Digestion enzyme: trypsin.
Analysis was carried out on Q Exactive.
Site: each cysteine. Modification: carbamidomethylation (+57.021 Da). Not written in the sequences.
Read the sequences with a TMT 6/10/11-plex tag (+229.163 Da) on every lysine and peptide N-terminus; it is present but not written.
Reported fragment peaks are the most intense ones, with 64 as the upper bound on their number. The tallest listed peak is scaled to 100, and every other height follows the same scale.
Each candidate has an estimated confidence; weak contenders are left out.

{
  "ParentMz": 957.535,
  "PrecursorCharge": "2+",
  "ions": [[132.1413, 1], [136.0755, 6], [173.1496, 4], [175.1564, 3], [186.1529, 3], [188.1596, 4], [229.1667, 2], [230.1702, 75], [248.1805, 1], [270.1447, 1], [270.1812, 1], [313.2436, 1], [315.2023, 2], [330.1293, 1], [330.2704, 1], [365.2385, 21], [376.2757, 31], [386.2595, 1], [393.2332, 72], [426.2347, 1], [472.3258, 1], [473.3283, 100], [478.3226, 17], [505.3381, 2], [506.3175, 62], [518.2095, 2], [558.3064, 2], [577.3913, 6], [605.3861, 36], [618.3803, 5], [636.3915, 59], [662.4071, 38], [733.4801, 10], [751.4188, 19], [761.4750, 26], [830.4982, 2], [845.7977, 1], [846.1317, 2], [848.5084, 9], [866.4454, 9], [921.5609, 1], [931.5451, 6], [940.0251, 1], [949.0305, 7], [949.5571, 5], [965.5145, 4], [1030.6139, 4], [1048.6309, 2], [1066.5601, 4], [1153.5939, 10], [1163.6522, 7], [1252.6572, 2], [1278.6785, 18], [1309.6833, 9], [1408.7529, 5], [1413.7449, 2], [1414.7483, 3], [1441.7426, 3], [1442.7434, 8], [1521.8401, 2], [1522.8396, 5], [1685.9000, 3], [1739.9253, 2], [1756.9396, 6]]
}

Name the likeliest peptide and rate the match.
YIVGVSTVDDYPK - 0.99

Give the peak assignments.
immonium Y 136.0755, whole tag 230.1702, internal IVG 270.1812, internal VDD 330.1293, a1 365.2385, y1 376.2757, b1 393.2332, y2 473.3283, a2 478.3226, b2 506.3175, a3 577.3913, b3 605.3861, y3-H2O 618.3803, y3 636.3915, b4 662.4071, a5 733.4801, y4 751.4188, b5 761.4750, b6-H2O 830.4982, b6 848.5084, y5 866.4454, a7 921.5609, b7-H2O 931.5451, parent-NH3++ 949.0305, b7 949.5571, y6 965.5145, b8-H2O 1030.6139, b8 1048.6309, y7 1066.5601, y8 1153.5939, b9 1163.6522, y9 1252.6572, b10 1278.6785, y10 1309.6833, y11 1408.7529, a11 1413.7449, b11 1441.7426, y12 1521.8401